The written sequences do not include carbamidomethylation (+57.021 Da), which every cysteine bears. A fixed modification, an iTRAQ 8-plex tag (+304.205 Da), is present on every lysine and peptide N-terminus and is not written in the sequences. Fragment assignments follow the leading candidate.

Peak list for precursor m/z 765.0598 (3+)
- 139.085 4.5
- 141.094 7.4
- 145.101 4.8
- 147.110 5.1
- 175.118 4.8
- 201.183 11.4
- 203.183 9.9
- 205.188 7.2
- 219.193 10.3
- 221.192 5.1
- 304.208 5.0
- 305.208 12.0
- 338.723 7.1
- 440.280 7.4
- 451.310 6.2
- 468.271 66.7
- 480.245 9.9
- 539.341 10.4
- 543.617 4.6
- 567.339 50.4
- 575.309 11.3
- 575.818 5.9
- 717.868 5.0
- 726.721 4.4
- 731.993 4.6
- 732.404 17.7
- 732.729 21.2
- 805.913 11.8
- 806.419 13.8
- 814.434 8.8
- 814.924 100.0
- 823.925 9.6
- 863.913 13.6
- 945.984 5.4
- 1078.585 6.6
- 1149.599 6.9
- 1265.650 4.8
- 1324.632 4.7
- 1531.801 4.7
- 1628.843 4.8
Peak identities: 451.310 is y1 +K, 304.208 is y2^2 +R, 863.913 is y13^2, 468.271 is b1 +Y, 567.339 is b2 +V, 338.723 is y3-H3PO4^2, 1078.585 is y7-H3PO4, 1149.599 is y8-H3PO4, 575.309 is y8-H3PO4^2, 717.868 is y11-H3PO4^2, 1531.801 is y12-H3PO4, 1628.843 is y13-H3PO4, 814.924 is y13-H3PO4^2, 440.280 is a1, 539.341 is a2, 732.404 is parent-H3PO4^3, 480.245 is internal-PPGLD, 305.208 is whole tag, 575.818 is y8-H3PO4^2 13C, 732.729 is parent-H3PO4^3 13C
Hits:
- YVPPGLDASAEDS[+79.9663]RK (prob. 0.95)
Modified residues: phosphorylation on S13
Formula: C83[13C]14H158N25[15N]2O34P
Mass error: -1.6 ppm
Measured neutral mass: 2292.158 Da

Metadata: organism=Phaeodactylum tricornutum. Sample details: material: cells; fraction: fraction 2. The mass spectrometer was LTQ Orbitrap Velos.